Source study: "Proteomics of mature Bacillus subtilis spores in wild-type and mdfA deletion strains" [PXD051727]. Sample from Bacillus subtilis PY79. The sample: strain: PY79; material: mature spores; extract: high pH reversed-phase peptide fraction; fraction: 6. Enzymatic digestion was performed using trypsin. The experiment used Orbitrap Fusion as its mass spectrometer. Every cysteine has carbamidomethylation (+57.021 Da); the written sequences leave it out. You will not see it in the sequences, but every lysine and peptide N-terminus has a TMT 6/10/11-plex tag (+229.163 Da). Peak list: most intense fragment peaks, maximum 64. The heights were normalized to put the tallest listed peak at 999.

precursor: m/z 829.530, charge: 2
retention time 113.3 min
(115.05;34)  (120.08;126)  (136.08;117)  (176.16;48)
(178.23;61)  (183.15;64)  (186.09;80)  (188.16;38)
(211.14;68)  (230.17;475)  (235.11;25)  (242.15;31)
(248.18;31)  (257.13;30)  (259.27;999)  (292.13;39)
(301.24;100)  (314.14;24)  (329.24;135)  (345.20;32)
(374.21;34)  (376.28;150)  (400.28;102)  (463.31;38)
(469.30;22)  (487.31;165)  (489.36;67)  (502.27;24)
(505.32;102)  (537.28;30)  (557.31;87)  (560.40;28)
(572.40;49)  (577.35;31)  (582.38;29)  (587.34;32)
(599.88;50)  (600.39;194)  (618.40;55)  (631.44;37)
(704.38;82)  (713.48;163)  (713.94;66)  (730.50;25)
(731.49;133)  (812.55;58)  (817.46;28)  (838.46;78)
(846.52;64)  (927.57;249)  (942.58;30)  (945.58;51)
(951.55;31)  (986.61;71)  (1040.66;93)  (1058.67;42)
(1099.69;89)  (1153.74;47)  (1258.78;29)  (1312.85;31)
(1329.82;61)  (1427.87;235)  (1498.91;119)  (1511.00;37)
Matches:
1) VASLLVDLLKE (prob. 0.99)
Mods: only the fixed ones
Calculated monoisotopic mass: 1657.0432 Da
Backbone bonds with an ion: 10 of 10
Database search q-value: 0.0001
Protein match: Gluconeogenesis factor (mgfK, O06974)
Species: Bacillus subtilis
Order taken from the database: none
Assigned peaks: 505.32 [y2], 618.40 [y3], 731.49 [y4], 846.52 [y5], 945.58 [y6], 1058.67 [y7], 1258.78 [y9], 1329.82 [y10], 329.24 [b1], 400.28 [b2], 487.31 [b3], 600.39 [b4], 713.48 [b5], 812.55 [b6], 927.57 [b7], 1040.66 [b8], 1153.74 [b9], 1511.00 [b10], 469.30 [b3-H2O], 582.38 [b4-H2O], 301.24 [a1], 572.40 [a4], 230.17 [intact tag]